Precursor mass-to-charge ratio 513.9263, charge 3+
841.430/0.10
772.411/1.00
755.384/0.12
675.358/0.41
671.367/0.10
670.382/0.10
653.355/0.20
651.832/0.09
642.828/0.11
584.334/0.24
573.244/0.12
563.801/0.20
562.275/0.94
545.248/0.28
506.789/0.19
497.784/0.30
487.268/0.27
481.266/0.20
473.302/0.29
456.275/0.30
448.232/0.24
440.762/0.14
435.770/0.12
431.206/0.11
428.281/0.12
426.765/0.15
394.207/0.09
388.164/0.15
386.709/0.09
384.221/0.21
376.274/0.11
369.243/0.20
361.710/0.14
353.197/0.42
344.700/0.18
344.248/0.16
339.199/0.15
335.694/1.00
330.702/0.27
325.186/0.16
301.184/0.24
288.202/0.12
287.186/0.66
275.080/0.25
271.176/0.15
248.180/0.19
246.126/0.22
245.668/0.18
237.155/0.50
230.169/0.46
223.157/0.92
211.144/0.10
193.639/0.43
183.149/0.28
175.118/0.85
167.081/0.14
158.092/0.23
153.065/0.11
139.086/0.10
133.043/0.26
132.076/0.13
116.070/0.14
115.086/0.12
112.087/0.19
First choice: (tmt)-RSQS(ph)PINC(cam)IR
Confidence: 0.99
Next best: none in contention
Modified residues: a TMT 6/10/11-plex tag on the N-terminus, phosphorylation on S4 and carbamidomethylation on C8
Formula: C57[13C]4H108N20[15N]O21PS
Mass error: -1.4 ppm
Matched intensity: 62%
Cleavages seen: 9 of 9
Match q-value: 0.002
From protein: PPP2R1A-PPP2R2A-interacting phosphatase regulator 1 (PABIR1, Q96E09)
Order taken from the database: none
Fragment assignments: 772.411 y6 | 335.694 b4-H3PO4++ | 562.275 y4 | 175.118 y1 | 237.155 b2++ | 230.169 tag ion | 193.639 b1++ | 675.358 y5 | 497.784 b7-H3PO4++ | 456.275 b2-NH3 | 473.302 b2 | 545.248 y4-NH3 | 183.149 int PI-CO | 133.043 imm C(cam) | 275.080 int NC(cam) | 584.334 b3-NH3 | 448.232 y3 | 301.184 b3++ | 158.092 y1-NH3 | 384.221 b5-H3PO4++ | 481.266 precursor-H3PO4+++ | 112.087 imm R-NH3 | 325.186 int PIN | 271.176 y2-NH3 | 388.164 int INC(cam) | 440.762 b6-H3PO4++ | 288.202 y2 | 755.384 y6-NH3 | 431.206 y3-NH3 | 841.430 y7-H3PO4 | 211.144 int PI | 670.382 b4-H3PO4 | 386.709 y6++

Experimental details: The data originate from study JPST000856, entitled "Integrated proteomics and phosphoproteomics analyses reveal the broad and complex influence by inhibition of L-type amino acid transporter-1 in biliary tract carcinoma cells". Taxonomy: Homo sapiens. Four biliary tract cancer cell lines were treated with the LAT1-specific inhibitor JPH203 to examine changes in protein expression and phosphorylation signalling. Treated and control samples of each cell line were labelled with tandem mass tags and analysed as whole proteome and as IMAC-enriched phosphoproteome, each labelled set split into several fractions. The sample: strain: KKU-213; material: biliary tract cancer cells; extract: IMAC phosphopeptide enrichment. Digestion was done with trypsin. The mass spectrometer was Q Exactive.